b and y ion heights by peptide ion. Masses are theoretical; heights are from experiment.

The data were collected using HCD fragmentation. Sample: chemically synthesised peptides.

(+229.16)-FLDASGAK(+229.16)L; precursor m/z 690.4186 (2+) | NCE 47
<pre>
377.239 [100] b1
489.360 [23] y2
490.323 [21] b2
560.397 [8] y3
605.350 [89] b3
617.418 [13] y4
676.387 [15] b4
704.450 [10] y5
763.419 [10] b5
775.488 [14] y6
820.440 [12] b6
890.514 [8] y7
891.477 [8] b7
1003.599 [3] y8
</pre>

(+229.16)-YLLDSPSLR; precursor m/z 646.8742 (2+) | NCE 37
<pre>
175.119 [40] y1
288.203 [3] y2
393.234 [28] b1
472.288 [11] y4
506.318 [26] b2
559.320 [100] y5
619.402 [10] b3
674.347 [7] y6
734.429 [69] b4
787.431 [9] y7
821.461 [25] b5
900.515 [16] y8
1005.545 [11] b7
</pre>

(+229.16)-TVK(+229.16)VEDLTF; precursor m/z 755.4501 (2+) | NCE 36
<pre>
166.086 [2] y1
267.134 [3] y2
331.218 [4] b1
430.286 [3] b2
443.810 [4] b4(2+)
508.331 [11] b5(2+)
565.845 [100] b6(2+)
622.387 [18] b7(2+)
672.911 [14] b8(2+)
787.544 [2] b3
886.613 [1] b4
1015.655 [2] b5
1080.614 [3] y7
1130.682 [5] b6
1179.682 [3] y8
1243.766 [1] b7
</pre>